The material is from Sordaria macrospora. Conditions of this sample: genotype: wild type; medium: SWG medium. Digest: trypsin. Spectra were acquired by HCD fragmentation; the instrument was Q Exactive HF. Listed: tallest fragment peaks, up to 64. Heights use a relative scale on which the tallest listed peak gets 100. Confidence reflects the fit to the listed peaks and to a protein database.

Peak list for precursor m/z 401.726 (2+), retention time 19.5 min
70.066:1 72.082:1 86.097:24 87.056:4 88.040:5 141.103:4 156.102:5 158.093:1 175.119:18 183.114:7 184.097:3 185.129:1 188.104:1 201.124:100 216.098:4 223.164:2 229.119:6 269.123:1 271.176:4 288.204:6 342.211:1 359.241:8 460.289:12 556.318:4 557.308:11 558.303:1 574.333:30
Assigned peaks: y1 +R = 175.119 | y2 +I = 288.204 | y3 +A = 359.241 | y4 +T = 460.289 | y5 +N = 574.333 | b2 +DL = 229.119 | y1-17 = 158.093 | y2-17 = 271.176 | y3-17 = 342.211 | y5-18 = 556.318 | y5-17 = 557.308 | a1 = 88.040 | a2 = 201.124 | int(AI) = 185.129 | int(NT-28) = 188.104 | int(NT) = 216.098 | imm. L/I = 86.097 | imm. N = 87.056
Ranked matches:
- DLNTAIR - 0.99
Modifications: none
Elemental formula: C33H59N11O12
Calculated mass: 801.4345 Da
Intensity explained: 90%
Protein match: Aldehyde dehydrogenase (SMACR_08869, A0A8S8ZEQ2)
Protein positions: 433-439
Organism: Sordaria macrospora
Neutral mass: 801.437 Da